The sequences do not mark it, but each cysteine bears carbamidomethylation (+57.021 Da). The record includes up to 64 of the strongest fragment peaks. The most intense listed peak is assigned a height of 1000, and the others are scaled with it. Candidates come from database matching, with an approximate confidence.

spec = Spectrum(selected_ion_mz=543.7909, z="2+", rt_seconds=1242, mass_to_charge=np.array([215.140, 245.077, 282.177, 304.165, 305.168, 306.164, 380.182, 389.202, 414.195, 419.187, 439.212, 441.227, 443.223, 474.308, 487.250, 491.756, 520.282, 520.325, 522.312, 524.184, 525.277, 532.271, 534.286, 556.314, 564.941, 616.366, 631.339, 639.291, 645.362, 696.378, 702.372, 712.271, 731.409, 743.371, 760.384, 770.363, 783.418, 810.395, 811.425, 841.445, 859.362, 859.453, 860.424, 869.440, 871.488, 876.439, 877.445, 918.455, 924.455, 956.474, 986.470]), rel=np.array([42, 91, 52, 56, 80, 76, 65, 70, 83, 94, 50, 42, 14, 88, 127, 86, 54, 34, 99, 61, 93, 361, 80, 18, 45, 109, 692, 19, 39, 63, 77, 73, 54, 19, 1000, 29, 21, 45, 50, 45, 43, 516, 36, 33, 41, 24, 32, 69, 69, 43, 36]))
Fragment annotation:
| m/z | ion |
|---|---|
| 304.165 | y2 |
| 419.187 | y3 |
| 532.271 | y4 |
| 631.339 | y5 |
| 760.384 | y6 |
| 859.453 | y7 |
| 487.250 | y8 2+ |
| 783.418 | b7 |
| 841.445 | y7-H2O |
| 956.474 | y8-NH3 |
| 439.212 | b4-NH3 |
| 245.077 | int DE |
Ranked matches:
* LNVEVIDER (0.99)
Mods: none
Formula: C46H79N13O17
Calculated monoisotopic mass: 1085.5717 Da
Matched intensity: 59%
Bond coverage: 7 of 8
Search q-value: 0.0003
Neutral mass: 1085.567 Da
Stretches of unproven order: E8-R9

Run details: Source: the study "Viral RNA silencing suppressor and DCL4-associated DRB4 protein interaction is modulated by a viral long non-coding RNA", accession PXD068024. The biological source of the sample is Nicotiana benthamiana. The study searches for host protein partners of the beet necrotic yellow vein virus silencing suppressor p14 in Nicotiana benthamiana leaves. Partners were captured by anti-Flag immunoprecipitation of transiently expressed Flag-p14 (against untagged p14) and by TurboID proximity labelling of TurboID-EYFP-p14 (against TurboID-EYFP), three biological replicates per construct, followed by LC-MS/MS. Sample details: material: leaf; treatment: TurboID-EYFP-p14 (bait); extract: streptavidin enrichment of biotinylated proteins; dose: 200 µM biotin; time: 40 h post-infiltration plus 6 h biotin; method: timsTOF Pro 2, DDA. Proteolysis: trypsin.